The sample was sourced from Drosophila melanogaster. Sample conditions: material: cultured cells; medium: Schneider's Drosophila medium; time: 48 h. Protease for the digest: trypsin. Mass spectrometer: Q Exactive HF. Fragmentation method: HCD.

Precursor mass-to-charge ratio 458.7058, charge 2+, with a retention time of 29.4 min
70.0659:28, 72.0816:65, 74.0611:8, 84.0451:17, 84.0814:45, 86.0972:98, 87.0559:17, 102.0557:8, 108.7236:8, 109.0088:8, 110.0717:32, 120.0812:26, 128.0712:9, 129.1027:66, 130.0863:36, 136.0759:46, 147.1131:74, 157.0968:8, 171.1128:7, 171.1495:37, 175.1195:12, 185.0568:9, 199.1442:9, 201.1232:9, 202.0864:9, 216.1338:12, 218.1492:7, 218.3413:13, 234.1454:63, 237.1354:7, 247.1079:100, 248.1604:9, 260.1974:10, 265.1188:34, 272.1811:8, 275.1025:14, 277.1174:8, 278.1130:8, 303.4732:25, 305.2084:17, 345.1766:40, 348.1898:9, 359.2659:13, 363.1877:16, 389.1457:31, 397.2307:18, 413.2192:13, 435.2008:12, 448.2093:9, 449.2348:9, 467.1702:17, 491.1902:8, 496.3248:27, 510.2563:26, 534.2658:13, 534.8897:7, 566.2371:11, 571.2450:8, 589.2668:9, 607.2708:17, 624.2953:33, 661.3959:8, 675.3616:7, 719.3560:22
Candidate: EYNFESK
Certainty: secure
Other contenders: none
Modifications: none
Chemical formula: C41H57N9O15
Calculated mass: 915.3974 Da
Precursor error: -0.4 ppm
Cleavages seen: 5 of 6
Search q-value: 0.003
Source protein: Protein clueless (clu, A1ZAB5)
Species: Drosophila melanogaster
Order not fixed by the main ion series: E1-Y2
Fragment ions:
147.1131  y1
234.1454  y2
363.1877  y3
510.2563  y4
624.2953  y5
129.1027  y1-18
130.0863  y1-17
216.1338  y2-18
345.1766  y3-18
607.2708  y5-17
275.1025  b2-18
389.1457  b3-18
102.0557  a1
265.1188  a2
84.0451  imm E-18
84.0814  imm K-17
87.0559  imm N
120.0812  imm F
136.0759  imm Y